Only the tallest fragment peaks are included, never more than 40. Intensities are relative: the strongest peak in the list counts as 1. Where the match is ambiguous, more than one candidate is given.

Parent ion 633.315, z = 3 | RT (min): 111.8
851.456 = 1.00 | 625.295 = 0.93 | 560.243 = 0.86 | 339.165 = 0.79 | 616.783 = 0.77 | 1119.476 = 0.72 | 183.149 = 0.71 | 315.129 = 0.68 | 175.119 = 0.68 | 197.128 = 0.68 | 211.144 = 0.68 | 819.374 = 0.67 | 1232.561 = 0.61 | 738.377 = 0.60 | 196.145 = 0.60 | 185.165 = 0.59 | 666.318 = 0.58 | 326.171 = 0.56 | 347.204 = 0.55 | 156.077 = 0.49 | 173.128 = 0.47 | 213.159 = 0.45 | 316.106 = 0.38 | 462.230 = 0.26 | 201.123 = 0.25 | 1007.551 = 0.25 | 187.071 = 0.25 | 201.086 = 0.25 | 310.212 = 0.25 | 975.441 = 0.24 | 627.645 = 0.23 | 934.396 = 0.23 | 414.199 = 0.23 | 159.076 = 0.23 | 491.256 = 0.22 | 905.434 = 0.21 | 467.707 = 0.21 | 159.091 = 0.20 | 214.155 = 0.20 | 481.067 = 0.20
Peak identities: 625.295 is y5, 560.243 is y9 2+, 339.165 is b3-H2O, 616.783 is y10 2+, 1119.476 is y9, 183.149 is internal-PL-CO, 175.119 is y1, 211.144 is internal-PL, 819.374 is y6, 1232.561 is y10, 185.165 is internal-LV-CO, 666.318 is y11 2+, 326.171 is internal-LDP, 347.204 is y3, 213.159 is internal-LV, 462.230 is y4, 310.212 is internal-PLV, 627.645 is parent-NH3 3+, 934.396 is y7, 414.199 is internal-IGQD, 467.707 is y7 2+, 214.155 is a2
Assignment: QLDPLVIGQDH(cam)YDTAR, probability 0.90
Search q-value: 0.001
Protein: ATP synthase subunit beta (atpD, Q9HT20)
Position in protein: 342-357
Protein's organism: Pseudomonas aeruginosa
Observed mass: 1896.923 Da

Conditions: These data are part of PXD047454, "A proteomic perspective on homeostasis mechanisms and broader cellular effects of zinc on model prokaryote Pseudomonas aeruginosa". Sample from Pseudomonas aeruginosa PAO1. Experimental condition: material: cells; medium: M9 minimal medium; time: 16 h (mid-log phase). The digest was prepared with trypsin. Acquisition was done on Q Exactive.